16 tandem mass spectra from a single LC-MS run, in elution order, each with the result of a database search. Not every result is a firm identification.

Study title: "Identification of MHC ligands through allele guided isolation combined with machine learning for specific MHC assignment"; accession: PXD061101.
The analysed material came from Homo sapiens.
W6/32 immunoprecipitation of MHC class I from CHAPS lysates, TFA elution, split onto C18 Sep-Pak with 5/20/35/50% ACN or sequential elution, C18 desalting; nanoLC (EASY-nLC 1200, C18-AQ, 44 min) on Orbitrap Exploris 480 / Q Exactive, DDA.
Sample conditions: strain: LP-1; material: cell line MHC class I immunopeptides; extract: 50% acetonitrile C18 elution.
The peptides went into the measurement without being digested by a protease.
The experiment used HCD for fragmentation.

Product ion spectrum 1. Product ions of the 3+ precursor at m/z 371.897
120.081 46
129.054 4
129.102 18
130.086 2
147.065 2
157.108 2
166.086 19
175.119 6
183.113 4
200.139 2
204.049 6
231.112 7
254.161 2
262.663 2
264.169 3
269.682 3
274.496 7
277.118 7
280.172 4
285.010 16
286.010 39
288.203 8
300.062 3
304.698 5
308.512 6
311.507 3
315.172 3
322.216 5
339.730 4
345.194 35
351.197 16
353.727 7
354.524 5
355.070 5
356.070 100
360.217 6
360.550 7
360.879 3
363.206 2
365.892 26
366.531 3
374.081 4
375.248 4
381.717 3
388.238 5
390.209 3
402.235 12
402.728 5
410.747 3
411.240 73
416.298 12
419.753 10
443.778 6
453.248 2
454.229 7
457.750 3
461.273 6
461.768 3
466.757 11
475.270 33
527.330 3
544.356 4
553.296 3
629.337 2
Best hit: QVKDVQKLR, fairly high
Modified residues: none | Chemical formula: C48H88N16O14 | Protein's organism: Homo sapiens
What each peak is:
* 175.119 = y1
* 288.203 = y2
* 416.298 = y3
* 544.356 = y4
* 322.216 = y5^2
* 443.778 = y7^2
* 157.108 = y1-H2O
* 527.330 = y4-NH3
* 264.169 = y4-NH3^2
* 453.248 = b4-H2O
* 454.229 = b4-NH3
* 553.296 = b5-NH3
* 461.768 = b8-NH3^2
* 200.139 = a2
* 365.892 = precursor-H2O^3

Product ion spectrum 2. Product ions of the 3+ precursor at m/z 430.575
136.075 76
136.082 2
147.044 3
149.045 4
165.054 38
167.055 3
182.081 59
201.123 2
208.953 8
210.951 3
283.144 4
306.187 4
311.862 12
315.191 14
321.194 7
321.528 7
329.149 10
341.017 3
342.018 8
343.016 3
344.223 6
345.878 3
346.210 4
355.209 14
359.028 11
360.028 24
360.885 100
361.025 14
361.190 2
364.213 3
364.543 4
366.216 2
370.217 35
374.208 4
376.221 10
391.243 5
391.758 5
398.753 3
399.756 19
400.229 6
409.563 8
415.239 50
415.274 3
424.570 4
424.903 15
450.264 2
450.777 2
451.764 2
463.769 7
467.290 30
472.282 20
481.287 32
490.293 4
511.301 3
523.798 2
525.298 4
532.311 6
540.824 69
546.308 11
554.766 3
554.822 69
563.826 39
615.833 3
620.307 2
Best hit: RTRKQKYFY, high
Modified residues: none | Chemical formula: C60H92N18O14 | Protein's organism: Homo sapiens
What each peak is:
* 182.081 = y1
* 329.149 = y2
* 620.307 = y4
* 399.756 = b6^2
* 481.287 = b7^2
* 554.822 = b8^2
* 391.243 = b6-NH3^2
* 472.282 = b7-H2O^2
* 546.308 = b8-NH3^2
* 424.570 = precursor-H2O^3
* 424.903 = precursor-NH3^3
* 136.075 = immonium Y

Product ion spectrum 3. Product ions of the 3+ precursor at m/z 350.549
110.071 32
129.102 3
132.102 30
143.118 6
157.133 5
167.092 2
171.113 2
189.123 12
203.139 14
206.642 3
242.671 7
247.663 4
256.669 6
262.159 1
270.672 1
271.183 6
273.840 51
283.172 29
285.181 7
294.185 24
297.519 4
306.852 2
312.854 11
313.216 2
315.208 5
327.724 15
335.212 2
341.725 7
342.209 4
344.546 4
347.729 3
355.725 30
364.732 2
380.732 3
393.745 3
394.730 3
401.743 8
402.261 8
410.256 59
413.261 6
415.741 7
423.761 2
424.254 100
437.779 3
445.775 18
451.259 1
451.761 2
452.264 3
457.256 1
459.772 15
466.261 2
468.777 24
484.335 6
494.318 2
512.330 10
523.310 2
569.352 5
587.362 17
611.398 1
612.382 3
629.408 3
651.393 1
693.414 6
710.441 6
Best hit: RVRQLGHAL, high
Modified residues: none | Chemical formula: C45H80N18O11 | Protein's organism: Homo sapiens
What each peak is:
* 132.102 = y1
* 203.139 = y2
* 206.642 = b3^2
* 270.672 = b4^2
* 710.441 = b6
* 355.725 = b6^2
* 424.254 = b7^2
* 459.772 = b8^2
* 523.310 = b4-NH3
* 262.159 = b4-NH3^2
* 693.414 = b6-NH3
* 415.741 = b7-NH3^2
* 451.259 = b8-NH3^2
* 344.546 = precursor-H2O^3
* 110.071 = immonium H
* 451.761 = b8-NH3^2 M+1

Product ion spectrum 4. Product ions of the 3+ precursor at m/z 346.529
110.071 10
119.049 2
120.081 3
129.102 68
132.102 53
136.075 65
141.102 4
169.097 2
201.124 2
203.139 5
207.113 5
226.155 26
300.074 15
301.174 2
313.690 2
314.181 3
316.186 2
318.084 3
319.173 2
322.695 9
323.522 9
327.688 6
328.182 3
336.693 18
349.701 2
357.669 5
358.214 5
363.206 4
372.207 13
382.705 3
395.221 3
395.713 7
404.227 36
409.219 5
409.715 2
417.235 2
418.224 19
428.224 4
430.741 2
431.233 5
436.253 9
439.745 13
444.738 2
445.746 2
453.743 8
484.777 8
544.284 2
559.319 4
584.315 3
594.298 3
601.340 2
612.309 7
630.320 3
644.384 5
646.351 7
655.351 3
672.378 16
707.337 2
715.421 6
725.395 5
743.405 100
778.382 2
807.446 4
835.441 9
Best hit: KTRQSAYAL, high
Modified residues: none | Chemical formula: C45H76N14O14 | Protein's organism: Homo sapiens
What each peak is:
* 132.102 = y1
* 203.139 = y2
* 601.340 = b5
* 301.174 = b5^2
* 672.378 = b6
* 336.693 = b6^2
* 835.441 = b7
* 418.224 = b7^2
* 453.743 = b8^2
* 395.713 = y7-H2O^2
* 584.315 = b5-NH3
* 655.351 = b6-NH3
* 327.688 = b6-H2O^2
* 328.182 = b6-NH3^2
* 409.219 = b7-H2O^2
* 409.715 = b7-NH3^2
* 444.738 = b8-H2O^2
* 644.384 = a6
* 807.446 = a7
* 136.075 = immonium Y
Probably mixed in: APKPSSRPSL (3+, m/z 347.20): b2 169.097, y3 316.186, y5 559.319, y6 646.351, y7 743.405

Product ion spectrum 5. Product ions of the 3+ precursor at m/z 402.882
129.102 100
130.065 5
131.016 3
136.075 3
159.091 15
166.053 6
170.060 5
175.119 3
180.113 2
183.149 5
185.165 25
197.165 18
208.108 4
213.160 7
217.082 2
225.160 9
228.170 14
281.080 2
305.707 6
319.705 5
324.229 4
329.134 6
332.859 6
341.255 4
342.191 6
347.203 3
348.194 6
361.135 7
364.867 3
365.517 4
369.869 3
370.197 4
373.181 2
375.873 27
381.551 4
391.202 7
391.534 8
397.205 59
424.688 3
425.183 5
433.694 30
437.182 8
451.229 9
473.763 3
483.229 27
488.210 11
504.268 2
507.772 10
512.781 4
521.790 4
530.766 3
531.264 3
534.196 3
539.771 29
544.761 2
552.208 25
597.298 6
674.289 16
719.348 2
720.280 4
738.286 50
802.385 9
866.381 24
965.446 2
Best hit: KIVKWDRDM[Oxidation], high
Modified residues: oxidation on M9 | Chemical formula: C53H87N15O15S | Protein's organism: Homo sapiens
What each peak is:
* 166.053 = y1
* 281.080 = y2
* 437.182 = y3
* 552.208 = y4
* 738.286 = y5
* 866.381 = y6
* 433.694 = y6^2
* 965.446 = y7
* 483.229 = y7^2
* 539.771 = y8^2
* 341.255 = b3
* 217.082 = y2-CH4SO
* 373.181 = y3-CH4SO
* 488.210 = y4-CH4SO
* 534.196 = y4-H2O
* 674.289 = y5-CH4SO
* 720.280 = y5-H2O
* 361.135 = y5-NH3^2
* 802.385 = y6-CH4SO
* 424.688 = y6-H2O^2
* 425.183 = y6-NH3^2
* 451.229 = y7-CH4SO^2
* 507.772 = y8-CH4SO^2
* 530.766 = y8-H2O^2
* 225.160 = b2-NH3
* 324.229 = b3-NH3
* 319.705 = b5-NH3^2
* 512.781 = b8-NH3^2
* 381.551 = precursor-CH4SO^3
* 397.205 = precursor-NH3^3
* 185.165 = int. IV-CO
* 213.160 = int. IV
* 228.170 = int. VK
* 159.091 = immonium W
* 531.264 = y8-H2O^2 M+1

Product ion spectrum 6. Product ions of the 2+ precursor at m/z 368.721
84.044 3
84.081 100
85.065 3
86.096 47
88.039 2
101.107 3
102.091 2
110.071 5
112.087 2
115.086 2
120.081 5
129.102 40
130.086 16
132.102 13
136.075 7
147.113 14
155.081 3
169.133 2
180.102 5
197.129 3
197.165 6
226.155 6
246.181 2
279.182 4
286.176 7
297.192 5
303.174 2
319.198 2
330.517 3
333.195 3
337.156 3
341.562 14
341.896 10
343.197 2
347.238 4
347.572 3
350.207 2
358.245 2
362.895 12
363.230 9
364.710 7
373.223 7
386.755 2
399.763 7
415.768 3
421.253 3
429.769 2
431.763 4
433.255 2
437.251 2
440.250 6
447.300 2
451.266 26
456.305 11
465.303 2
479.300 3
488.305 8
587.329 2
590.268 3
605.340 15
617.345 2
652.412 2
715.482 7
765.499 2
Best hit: KPAPGPGL, medium; else KPAGPPGI, very low
More than one sequence is compatible with the scan.
What each peak is, taking the likeliest candidate:
* 132.102 = y1
* 286.176 = y3
* 343.197 = y4
* 440.250 = y5
* 226.155 = b2
* 297.192 = b3
* 451.266 = b5
* 605.340 = b7
* 303.174 = b7^2
* 279.182 = b3-H2O
* 433.255 = b5-H2O
* 587.329 = b7-H2O
* 101.107 = a1
* 84.081 = immonium K-NH3
* 86.096 = immonium L/I

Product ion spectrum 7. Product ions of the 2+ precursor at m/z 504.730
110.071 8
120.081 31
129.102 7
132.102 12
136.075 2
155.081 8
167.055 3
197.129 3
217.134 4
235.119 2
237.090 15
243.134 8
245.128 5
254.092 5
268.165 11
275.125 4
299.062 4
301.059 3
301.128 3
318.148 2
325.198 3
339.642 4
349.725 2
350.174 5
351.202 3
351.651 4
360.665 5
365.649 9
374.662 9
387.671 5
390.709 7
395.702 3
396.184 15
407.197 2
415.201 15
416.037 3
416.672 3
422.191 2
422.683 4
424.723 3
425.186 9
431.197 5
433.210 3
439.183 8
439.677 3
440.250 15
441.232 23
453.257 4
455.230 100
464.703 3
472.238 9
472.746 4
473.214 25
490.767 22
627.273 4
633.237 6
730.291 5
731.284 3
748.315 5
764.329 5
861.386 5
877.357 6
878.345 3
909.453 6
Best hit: FPHHDNEL, high
Modified residues: none | Chemical formula: C45H61N13O14 | Protein's organism: Homo sapiens
What each peak is:
* 132.102 = y1
* 627.273 = y5
* 764.329 = y6
* 861.386 = y7
* 431.197 = y7^2
* 245.128 = b2
* 748.315 = b6
* 374.662 = b6^2
* 877.357 = b7
* 439.183 = b7^2
* 243.134 = y2-H2O
* 422.191 = y7-H2O^2
* 422.683 = y7-NH3^2
* 731.284 = b6-NH3
* 217.134 = a2
* 730.291 = int. PHHDNE
* 110.071 = immonium H
* 120.081 = immonium F

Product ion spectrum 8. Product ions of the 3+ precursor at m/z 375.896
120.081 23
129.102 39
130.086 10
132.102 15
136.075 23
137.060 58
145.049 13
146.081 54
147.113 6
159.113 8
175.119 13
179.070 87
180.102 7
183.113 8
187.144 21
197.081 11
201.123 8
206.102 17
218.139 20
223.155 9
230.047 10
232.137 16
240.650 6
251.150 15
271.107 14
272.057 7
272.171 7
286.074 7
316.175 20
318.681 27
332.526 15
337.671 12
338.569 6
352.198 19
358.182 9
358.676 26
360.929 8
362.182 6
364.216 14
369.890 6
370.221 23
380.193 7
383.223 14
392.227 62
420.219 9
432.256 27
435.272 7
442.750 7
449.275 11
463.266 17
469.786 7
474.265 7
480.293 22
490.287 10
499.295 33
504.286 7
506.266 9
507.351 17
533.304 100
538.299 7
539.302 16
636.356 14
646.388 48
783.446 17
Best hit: KTIHLTGRSL, high
Modified residues: none | Chemical formula: C49H88N16O14 | Protein's organism: Homo sapiens
What each peak is:
* 132.102 = y1
* 432.256 = y4
* 533.304 = y5
* 646.388 = y6
* 783.446 = y7
* 392.227 = y7^2
* 499.295 = y9^2
* 480.293 = b4
* 240.650 = b4^2
* 201.123 = y2-H2O
* 383.223 = y7-H2O^2
* 490.287 = y9-H2O^2
* 463.266 = b4-NH3
* 232.137 = b4-NH3^2
* 369.890 = precursor-H2O^3
* 370.221 = precursor-NH3^3
* 352.198 = int. TIH

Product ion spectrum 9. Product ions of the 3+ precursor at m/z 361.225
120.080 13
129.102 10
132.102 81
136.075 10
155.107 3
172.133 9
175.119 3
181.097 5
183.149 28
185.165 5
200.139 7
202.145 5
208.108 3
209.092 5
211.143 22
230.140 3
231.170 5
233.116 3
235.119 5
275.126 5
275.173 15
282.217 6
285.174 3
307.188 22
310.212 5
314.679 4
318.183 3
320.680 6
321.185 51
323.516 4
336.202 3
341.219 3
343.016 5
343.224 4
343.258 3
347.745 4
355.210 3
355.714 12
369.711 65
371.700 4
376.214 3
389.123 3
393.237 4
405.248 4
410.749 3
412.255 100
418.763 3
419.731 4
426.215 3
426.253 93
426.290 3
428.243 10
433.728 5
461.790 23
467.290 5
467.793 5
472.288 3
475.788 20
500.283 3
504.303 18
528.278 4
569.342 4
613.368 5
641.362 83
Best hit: LPRHHPLVL, fairly high; else RPIHHPLVL, very low
More than one sequence is compatible with the scan.
Modified residues: none | Chemical formula: C51H84N16O10 | Protein's organism: Homo sapiens
What each peak is, taking the likeliest candidate:
* 132.102 = y1
* 231.170 = y2
* 211.143 = b2
* 504.303 = b4
* 641.362 = b5
* 321.185 = b5^2
* 369.711 = b6^2
* 426.253 = b7^2
* 475.788 = b8^2
* 175.119 = b3-H2O^2
* 183.149 = a2
* 613.368 = a5
* 235.119 = int. HP
* 275.126 = int. HH
* 310.212 = int. PLV
* 528.278 = int. PRHH

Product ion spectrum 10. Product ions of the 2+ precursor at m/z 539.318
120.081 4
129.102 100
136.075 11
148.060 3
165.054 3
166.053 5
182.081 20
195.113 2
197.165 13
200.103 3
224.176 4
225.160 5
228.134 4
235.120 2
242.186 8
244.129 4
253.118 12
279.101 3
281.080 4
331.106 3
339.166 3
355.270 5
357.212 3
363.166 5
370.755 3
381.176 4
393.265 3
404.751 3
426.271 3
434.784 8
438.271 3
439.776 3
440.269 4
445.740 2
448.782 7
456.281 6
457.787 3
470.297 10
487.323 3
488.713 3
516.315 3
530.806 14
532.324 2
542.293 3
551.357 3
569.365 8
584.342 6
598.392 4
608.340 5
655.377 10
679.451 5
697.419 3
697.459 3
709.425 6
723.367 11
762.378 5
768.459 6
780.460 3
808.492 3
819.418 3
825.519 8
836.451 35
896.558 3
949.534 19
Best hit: KLLDKVQAY, high
Modified residues: none | Chemical formula: C50H84N12O14 | Protein's organism: Homo sapiens
What each peak is:
* 182.081 = y1
* 253.118 = y2
* 381.176 = y3
* 608.340 = y5
* 723.367 = y6
* 836.451 = y7
* 949.534 = y8
* 242.186 = b2
* 355.270 = b3
* 470.297 = b4
* 598.392 = b5
* 697.459 = b6
* 825.519 = b7
* 896.558 = b8
* 448.782 = b8^2
* 363.166 = y3-H2O
* 819.418 = y7-NH3
* 224.176 = b2-H2O
* 225.160 = b2-NH3
* 679.451 = b6-H2O
* 808.492 = b7-NH3
* 404.751 = b7-NH3^2
* 439.776 = b8-H2O^2
* 440.269 = b8-NH3^2
* 530.806 = precursor-NH3^2
* 200.103 = int. QA
* 228.134 = int. VQ
* 244.129 = int. DK
* 357.212 = int. LDK
* 456.281 = int. LDKV
* 136.075 = immonium Y

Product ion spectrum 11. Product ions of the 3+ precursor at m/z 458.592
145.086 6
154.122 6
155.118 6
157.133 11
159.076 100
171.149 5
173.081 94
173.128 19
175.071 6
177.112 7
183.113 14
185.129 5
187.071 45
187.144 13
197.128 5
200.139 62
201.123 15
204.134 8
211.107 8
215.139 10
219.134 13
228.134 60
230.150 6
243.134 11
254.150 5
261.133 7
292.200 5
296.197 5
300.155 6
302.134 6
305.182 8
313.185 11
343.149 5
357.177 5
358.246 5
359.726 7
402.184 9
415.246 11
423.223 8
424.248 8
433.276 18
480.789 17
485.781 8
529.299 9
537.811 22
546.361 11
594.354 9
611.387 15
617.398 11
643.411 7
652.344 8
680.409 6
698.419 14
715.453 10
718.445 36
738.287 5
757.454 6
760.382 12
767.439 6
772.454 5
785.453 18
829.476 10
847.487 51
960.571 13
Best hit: DALNIETAIKTKG, high
Modified residues: none | Chemical formula: C59H104N16O21
What each peak is:
* 204.134 = y2
* 305.182 = y3
* 433.276 = y4
* 546.361 = y5
* 617.398 = y6
* 718.445 = y7
* 359.726 = y7^2
* 847.487 = y8
* 424.248 = y8^2
* 960.571 = y9
* 480.789 = y9^2
* 537.811 = y10^2
* 594.354 = y11^2
* 187.071 = b2
* 300.155 = b3
* 829.476 = y8-H2O
* 415.246 = y8-H2O^2
* 529.299 = y10-NH3^2
* 159.076 = a2
* 157.133 = int. AL-CO
* 185.129 = int. AL
* 200.139 = int. LN-CO
* 215.139 = int. IE-CO
* 228.134 = int. LN
* 230.150 = int. KT
* 243.134 = int. IE
* 302.134 = int. ETA
* 357.177 = int. NIE
* 358.246 = int. KTK

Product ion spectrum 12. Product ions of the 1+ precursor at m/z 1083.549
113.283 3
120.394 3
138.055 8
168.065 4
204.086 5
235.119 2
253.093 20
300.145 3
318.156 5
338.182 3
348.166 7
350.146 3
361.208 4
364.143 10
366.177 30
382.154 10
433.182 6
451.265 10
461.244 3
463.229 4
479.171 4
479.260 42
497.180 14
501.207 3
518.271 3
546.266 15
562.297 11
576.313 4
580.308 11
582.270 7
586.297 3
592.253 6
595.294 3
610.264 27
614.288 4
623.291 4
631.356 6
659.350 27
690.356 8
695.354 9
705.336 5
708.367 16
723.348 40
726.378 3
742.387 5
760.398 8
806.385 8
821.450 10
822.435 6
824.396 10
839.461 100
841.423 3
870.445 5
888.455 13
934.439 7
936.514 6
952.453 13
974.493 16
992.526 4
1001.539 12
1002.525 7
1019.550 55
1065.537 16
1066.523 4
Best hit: M[Oxidation]PHDLITQL, high
Modified residues: oxidation on M1 | Chemical formula: C47H78N12O15S | Protein's organism: Homo sapiens
What each peak is:
* 361.208 = y3
* 839.461 = y7
* 936.514 = y8
* 382.154 = b3
* 497.180 = b4
* 610.264 = b5
* 723.348 = b6
* 824.396 = b7
* 952.453 = b8
* 821.450 = y7-H2O
* 822.435 = y7-NH3
* 318.156 = b3-CH4SO
* 433.182 = b4-CH4SO
* 479.171 = b4-H2O
* 546.266 = b5-CH4SO
* 592.253 = b5-H2O
* 659.350 = b6-CH4SO
* 705.336 = b6-H2O
* 760.398 = b7-CH4SO
* 806.385 = b7-H2O
* 888.455 = b8-CH4SO
* 934.439 = b8-H2O
* 582.270 = a5
* 695.354 = a6
* 1019.550 = precursor-CH4SO
* 1065.537 = precursor-H2O
* 1066.523 = precursor-NH3
* 235.119 = int. PH
* 253.093 = int. HD
* 350.146 = int. PHD
* 366.177 = int. HDL
* 463.229 = int. PHDL
* 479.260 = int. HDLI
* 576.313 = int. PHDLI

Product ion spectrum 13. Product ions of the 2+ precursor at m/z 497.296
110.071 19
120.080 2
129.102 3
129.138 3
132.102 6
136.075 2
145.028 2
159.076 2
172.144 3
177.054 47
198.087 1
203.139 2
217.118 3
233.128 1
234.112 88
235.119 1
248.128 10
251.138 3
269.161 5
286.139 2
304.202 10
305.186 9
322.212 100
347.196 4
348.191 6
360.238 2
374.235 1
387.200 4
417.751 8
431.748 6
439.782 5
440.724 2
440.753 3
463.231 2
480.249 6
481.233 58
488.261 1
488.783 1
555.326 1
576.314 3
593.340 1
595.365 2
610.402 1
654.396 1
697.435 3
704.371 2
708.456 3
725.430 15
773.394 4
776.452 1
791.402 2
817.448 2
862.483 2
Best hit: DGLLRVAHL, fairly high
Modified residues: none | Chemical formula: C44H76N14O12 | Protein's organism: Homo sapiens
What each peak is:
* 132.102 = y1
* 269.161 = y2
* 595.365 = y5
* 708.456 = y6
* 439.782 = y8^2
* 286.139 = b3
* 555.326 = b5
* 654.396 = b6
* 725.430 = b7
* 862.483 = b8
* 431.748 = b8^2
* 697.435 = a7
* 488.783 = precursor-NH3^2
* 110.071 = immonium H

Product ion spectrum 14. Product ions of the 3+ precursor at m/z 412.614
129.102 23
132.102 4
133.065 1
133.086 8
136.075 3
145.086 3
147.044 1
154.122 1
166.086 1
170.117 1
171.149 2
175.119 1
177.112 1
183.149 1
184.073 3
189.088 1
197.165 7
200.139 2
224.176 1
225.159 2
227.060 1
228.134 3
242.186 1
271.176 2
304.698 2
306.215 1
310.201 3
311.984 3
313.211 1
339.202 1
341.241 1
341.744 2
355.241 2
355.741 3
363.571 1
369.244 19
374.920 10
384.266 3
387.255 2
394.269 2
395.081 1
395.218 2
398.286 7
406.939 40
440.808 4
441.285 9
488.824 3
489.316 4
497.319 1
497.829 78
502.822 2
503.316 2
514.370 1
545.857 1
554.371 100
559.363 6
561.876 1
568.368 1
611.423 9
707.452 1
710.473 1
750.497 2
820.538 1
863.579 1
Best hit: KLNIRPLLRL, high
Modified residues: none | Chemical formula: C57H106N18O12 | Protein's organism: Homo sapiens
What each peak is:
* 132.102 = y1
* 514.370 = y4
* 611.423 = y5
* 306.215 = y5^2
* 384.266 = y6^2
* 440.808 = y7^2
* 497.829 = y8^2
* 554.371 = y9^2
* 242.186 = b2
* 313.211 = b5^2
* 271.176 = y2-NH3
* 750.497 = y6-NH3
* 863.579 = y7-NH3
* 489.316 = y8-NH3^2
* 545.857 = y9-NH3^2
* 224.176 = b2-H2O
* 225.159 = b2-NH3
* 339.202 = b3-NH3
* 304.698 = b5-NH3^2
* 406.939 = precursor-NH3^3
* 200.139 = int. LN-CO
* 228.134 = int. LN
* 497.319 = int. LNIR

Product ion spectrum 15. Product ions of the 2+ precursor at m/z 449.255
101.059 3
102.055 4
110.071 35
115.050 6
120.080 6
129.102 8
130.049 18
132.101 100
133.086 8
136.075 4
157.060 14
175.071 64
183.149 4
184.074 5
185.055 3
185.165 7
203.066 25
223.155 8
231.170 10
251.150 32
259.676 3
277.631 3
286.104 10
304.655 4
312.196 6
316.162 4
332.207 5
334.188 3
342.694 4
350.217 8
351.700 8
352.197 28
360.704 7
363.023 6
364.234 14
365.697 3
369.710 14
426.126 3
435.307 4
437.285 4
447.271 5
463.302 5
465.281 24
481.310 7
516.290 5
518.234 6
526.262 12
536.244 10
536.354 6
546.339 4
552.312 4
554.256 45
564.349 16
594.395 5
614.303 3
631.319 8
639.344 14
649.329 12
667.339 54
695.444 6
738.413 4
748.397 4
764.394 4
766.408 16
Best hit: no confident match

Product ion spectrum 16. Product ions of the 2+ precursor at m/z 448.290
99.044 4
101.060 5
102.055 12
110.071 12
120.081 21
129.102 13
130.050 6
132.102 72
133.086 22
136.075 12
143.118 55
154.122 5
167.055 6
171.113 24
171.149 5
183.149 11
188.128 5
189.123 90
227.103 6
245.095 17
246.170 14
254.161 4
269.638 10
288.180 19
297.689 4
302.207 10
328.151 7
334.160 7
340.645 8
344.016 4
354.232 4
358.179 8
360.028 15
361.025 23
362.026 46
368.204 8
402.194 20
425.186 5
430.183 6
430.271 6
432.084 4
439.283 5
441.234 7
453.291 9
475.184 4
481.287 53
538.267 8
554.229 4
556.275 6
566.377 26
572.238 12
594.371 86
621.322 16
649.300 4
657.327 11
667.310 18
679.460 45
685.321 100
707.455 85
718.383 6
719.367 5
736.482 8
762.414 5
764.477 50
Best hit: RPNLLLGL, low; else RPNIILGL, very low
The sequence fits with Ile and with Leu.
What each peak is, taking the likeliest candidate:
* 132.102 = y1
* 189.123 = y2
* 302.207 = y3
* 254.161 = b2
* 368.204 = b3
* 481.287 = b4
* 594.371 = b5
* 297.689 = b5^2
* 707.455 = b6
* 354.232 = b6^2
* 764.477 = b7
* 171.113 = y2-H2O
* 453.291 = a4
* 566.377 = a5
* 679.460 = a6
* 736.482 = a7
* 439.283 = precursor-H2O^2